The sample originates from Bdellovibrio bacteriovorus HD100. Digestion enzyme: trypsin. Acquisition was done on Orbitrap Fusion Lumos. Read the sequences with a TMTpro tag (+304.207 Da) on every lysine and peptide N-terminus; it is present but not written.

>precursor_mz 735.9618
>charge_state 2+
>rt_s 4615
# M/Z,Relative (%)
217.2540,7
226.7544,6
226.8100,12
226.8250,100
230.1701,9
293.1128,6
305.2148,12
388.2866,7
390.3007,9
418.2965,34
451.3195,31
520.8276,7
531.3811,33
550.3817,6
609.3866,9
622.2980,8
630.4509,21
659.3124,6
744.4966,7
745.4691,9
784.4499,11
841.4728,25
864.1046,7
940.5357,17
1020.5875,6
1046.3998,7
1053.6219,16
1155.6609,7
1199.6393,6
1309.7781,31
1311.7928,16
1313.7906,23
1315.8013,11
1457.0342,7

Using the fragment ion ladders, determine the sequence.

Since the precursor at m/z 735.9618 has charge 2+, its neutral mass is 1469.909 Da.

y ladder (C-terminus first), start = water + proton (19.018):
y1 451.3195: +432.3017 = K(+304.21)
y ion 784.4499: +333.1304 = possibly F + W, or M(+15.99) + W (order not shown)
y ion 841.4728: +57.0229 = G
y ion 940.5357: +99.0629 = V
y ion 1053.6219: +113.0862 = L/I
Gap between the last y ion and the whole peptide (MH+): 417.29 = L/I with the terminal +304.21

Reading from the N-terminal end, the b series starts at a proton (1.007):
b1 418.2965: +417.2892 = L/I with the terminal +304.21
b2 531.3811: +113.0846 = L/I
b3 630.4509: +99.0698 = V
b ion 744.4966: +114.0457 = a gap consistent with N, or G + G
MH+ - H2O - last b ion: 708.41 = unidentified residues

Given the precursor mass, the b ion at 744.4966 and the y ion at 784.4499 break bonds that are 57.02 apart: G
Given the precursor mass, the b ion at 744.4966 and the y ion at 451.3195 break bonds that are 276.11 apart: possibly E + F (order not shown)

Combined: LLVGG{276.11}K. These steps give only the mass of each gap. Read L as L or I.

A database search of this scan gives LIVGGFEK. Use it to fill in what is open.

The gap of 276.11 is FE, calculated 276.111.
Calculated mass 1469.910 Da; observed 1469.909 Da.

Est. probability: 0.99
Annotation: 418.2965 -> b1, 531.3811 -> b2, 451.3195 -> y1, 841.4728 -> y5, 630.4509 -> b3, 940.5357 -> y6, 1053.6219 -> y7, 305.2148 -> intact tag, 784.4499 -> y4, 390.3007 -> a1, 744.4966 -> b5